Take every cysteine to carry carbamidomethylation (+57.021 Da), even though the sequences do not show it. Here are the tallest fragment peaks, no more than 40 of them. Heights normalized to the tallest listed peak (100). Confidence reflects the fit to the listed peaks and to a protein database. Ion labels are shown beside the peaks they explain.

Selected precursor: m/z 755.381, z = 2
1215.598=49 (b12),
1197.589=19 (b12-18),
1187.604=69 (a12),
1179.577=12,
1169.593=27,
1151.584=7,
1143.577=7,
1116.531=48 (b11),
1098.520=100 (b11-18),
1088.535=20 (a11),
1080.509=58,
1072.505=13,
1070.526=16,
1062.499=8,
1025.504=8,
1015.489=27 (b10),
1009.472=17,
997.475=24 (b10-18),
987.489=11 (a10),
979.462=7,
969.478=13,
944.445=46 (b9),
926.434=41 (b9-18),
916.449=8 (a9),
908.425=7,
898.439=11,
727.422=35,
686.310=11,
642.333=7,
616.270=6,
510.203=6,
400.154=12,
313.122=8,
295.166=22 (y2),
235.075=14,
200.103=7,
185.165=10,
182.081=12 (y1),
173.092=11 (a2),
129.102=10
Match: EAKDRTGADATVIY
Confidence: very likely, 90%
Theoretical neutral mass: 1508.7471 Da; Matched intensity: 60%; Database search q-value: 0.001; Observed mass: 1508.747 Da; Peptide ends: one end was not made by the enzyme; Order not shown by the fragments: E1-D9

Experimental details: Taxon: Caenorhabditis elegans. Experimental condition: strain: syp-4::ha(ie29); gfp::cosa-1(meIs8); genotype: HA-tagged SYP-4, GFP-tagged COSA-1; material: meiotic nuclei from germline; time: young adult (48 hours after L1); medium: peptone-enriched nematode growth medium with E. coli OP50; treatment: bait: anti-HA antibody (SYP-4::HA); extract: anti-HA immunoprecipitation, in-gel digestion. Digestion of the proteins employed chymotrypsin.